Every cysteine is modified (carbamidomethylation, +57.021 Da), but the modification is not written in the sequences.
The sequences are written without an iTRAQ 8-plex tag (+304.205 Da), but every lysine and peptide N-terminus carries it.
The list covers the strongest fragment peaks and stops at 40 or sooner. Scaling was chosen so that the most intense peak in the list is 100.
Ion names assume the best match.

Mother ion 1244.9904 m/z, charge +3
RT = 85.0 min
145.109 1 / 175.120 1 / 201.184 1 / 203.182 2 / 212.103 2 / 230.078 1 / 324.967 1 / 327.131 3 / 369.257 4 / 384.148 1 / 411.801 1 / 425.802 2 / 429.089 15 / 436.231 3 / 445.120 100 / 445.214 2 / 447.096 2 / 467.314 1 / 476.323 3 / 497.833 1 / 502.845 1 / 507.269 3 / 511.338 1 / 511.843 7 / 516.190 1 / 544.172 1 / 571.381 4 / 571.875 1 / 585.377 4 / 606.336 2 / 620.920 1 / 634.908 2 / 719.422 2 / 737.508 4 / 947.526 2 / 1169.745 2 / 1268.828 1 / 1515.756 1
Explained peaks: y_1 175.120, y_4 436.231, y_5 507.269, y_6 606.336, y_7 719.422, y_9 947.526, b_1 737.508, b_1++ 369.257, b_2++ 425.802, b_3++ 476.323, b_4++ 511.843, b_5 1169.745, b_5++ 585.377, b_6 1268.828, b_6++ 634.908, b_3-H2O++ 467.314, b_4-H2O++ 502.845, int(PND) 327.131, int(PNDG) 384.148, int(PNDGC) 544.172
ID: KITAFVPNDGCLNFIEENDEVLVAGFGR
Estimated confidence: 90%
Error: +1.4 ppm
Stretches of unproven order: P7-D19, E20-V21, G25-G27

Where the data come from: The biological material was derived from Rattus rattus. The sample: material: INS-1E insulinoma cells; strain: INS-1E. Peptides were generated by digestion with trypsin. Acquired on LTQ Orbitrap Velos with HCD.